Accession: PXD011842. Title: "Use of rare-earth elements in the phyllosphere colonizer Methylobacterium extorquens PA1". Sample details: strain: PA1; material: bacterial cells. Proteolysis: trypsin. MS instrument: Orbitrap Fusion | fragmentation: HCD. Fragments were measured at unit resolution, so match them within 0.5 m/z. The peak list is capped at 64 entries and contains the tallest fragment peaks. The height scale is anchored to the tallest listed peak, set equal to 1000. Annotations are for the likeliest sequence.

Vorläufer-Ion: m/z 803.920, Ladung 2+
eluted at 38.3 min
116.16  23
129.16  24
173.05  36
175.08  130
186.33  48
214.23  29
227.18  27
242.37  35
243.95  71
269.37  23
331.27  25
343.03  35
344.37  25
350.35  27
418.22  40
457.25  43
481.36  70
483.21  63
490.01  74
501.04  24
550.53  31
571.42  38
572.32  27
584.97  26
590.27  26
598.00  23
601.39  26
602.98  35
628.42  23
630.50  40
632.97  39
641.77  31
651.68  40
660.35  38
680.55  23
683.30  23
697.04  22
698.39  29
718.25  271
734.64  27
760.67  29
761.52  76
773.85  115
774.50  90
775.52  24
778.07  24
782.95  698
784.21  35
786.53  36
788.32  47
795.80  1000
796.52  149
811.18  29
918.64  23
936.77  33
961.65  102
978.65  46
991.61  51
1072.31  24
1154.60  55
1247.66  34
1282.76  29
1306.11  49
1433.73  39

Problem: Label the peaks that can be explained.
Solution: 175.08 is y_1, 571.42 is y_5, 978.65 is y_9, 632.97 is y_12++, 718.25 is y_14++, 173.05 is b_1, 243.95 is b_2, 501.04 is b_5, 457.25 is y_4-NH3, 961.65 is y_9-NH3, 1247.66 is y_12-NH3, 483.21 is b_5-H2O, 601.39 is a_6, 698.39 is a_7, 795.80 is precursor-NH3++

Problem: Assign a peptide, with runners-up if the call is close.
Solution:
  [Carbamyl]-EAVGTQPPGRPLGER: 90%

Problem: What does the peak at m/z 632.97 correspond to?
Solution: The m/z 632.97 peak is y_12++, meaning the last 12 residues (GTQPPGRPLGER), charge 2+.